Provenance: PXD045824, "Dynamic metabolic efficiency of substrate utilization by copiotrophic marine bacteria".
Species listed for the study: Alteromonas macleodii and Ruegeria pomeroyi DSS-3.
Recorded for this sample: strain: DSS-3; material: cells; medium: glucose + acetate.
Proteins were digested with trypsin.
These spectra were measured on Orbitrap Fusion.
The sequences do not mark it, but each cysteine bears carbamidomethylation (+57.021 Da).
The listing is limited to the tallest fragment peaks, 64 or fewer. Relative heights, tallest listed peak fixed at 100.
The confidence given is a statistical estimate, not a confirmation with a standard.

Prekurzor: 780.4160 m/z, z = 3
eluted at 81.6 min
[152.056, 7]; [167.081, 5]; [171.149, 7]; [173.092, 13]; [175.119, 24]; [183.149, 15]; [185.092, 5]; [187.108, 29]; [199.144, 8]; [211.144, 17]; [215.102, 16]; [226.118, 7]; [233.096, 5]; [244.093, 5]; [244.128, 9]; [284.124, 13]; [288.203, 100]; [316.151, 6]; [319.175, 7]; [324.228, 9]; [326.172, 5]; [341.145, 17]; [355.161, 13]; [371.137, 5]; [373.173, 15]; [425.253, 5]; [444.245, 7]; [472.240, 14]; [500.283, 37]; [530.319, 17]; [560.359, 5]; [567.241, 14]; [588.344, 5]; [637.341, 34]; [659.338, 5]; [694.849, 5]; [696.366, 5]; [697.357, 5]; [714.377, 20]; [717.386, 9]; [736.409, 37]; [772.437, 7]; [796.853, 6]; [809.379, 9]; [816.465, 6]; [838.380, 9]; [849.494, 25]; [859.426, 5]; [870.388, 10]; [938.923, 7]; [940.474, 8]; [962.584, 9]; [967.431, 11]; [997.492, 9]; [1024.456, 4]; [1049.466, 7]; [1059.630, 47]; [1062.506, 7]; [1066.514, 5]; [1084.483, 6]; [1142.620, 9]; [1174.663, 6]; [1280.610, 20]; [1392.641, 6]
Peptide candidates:
* DVTGVKNPEGPADPLIVHPDIR	99%
Modifications: none; Molecular formula: C103H167N29O33; Theoretical neutral mass: 2338.2281 Da; Matched intensity: 75%; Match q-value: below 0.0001; Protein: 3-methylmercaptopropionyl-CoA dehydrogenase (SPO2915, Q5LPD3); Residues: 324-345; Precursor neutral mass: 2338.226 Da; Order taken from the database: D1-V2, K6-N7, P8-E9, P11-A12, P19-D20
Annotation: y2 = 288.203 | y9 = 1059.630 | y6 = 736.409 | y4 = 500.283 | y5 = 637.341 | a2 = 187.108 | y7 = 849.494 | y1 = 175.119 | b13 = 1280.610 | b7 = 714.377 | internal PL = 211.144 | internal NPE = 341.145 | y9++ = 530.319 | b2 = 215.102 | b4 = 373.173 | internal PL-CO = 183.149 | internal PEGPAD = 567.241 | b5 = 472.240 | b4-H2O = 355.161 | internal PEG = 284.124 | internal PLI = 324.228 | y8 = 962.584 | b10 = 997.492 | b9 = 940.474 | internal GPA = 226.118 | a5 = 444.245 | y5++ = 319.175 | y10 = 1174.663 | b3 = 316.151 | b7-NH3 = 697.357 | internal PLIVH = 560.359 | b7-H2O = 696.366 | internal DPL = 326.172 | y7++ = 425.253